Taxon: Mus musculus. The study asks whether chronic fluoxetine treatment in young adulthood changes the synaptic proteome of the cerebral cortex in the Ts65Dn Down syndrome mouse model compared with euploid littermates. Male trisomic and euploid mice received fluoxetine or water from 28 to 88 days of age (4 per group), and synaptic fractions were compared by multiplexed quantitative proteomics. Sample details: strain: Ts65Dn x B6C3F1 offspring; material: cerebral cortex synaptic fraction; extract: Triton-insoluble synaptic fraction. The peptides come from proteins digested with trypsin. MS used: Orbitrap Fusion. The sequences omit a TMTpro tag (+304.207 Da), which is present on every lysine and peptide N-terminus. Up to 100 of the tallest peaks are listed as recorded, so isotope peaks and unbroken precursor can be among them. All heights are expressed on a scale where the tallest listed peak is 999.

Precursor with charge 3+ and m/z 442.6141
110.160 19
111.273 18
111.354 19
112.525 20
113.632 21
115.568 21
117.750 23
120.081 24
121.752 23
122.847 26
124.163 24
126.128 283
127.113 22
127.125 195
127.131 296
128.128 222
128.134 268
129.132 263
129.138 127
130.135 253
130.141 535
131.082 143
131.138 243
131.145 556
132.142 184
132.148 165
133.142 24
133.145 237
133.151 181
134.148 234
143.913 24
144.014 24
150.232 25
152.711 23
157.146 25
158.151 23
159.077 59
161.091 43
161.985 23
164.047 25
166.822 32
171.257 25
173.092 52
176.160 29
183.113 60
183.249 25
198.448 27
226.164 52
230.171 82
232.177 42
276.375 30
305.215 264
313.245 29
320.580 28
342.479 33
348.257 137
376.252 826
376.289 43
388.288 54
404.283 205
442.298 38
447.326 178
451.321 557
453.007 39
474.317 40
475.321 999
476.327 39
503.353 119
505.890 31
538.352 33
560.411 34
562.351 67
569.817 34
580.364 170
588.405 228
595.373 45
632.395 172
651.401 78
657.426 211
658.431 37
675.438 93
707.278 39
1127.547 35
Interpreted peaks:
451.321: y1
226.164: y1^2
580.364: y2
651.401: y3
376.252: b1
475.321: b2
588.405: b3
675.438: b4
562.351: y2-H2O
657.426: b4-H2O
348.257: a1
447.326: a2
560.411: a3
131.082: int. SA-CO
159.077: int. SA
305.215: tag ion
126.128: tag reporter
127.125: tag reporter
127.131: tag reporter
128.128: tag reporter
128.134: tag reporter
129.132: tag reporter
129.138: tag reporter
130.135: tag reporter
130.141: tag reporter
131.138: tag reporter
131.145: tag reporter
132.142: tag reporter
132.148: tag reporter
133.142: tag reporter
133.145: tag reporter
133.151: tag reporter
134.148: tag reporter
476.327: b2 13C
658.431: b4-H2O 13C
Top candidate: AVLSAEK [95%]
Modified residues: only the fixed ones; Precursor error: -0.5 ppm; Matched intensity: 81%; Backbone bonds with an ion: 6 of 6; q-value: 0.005; Residues whose order the peaks leave open: none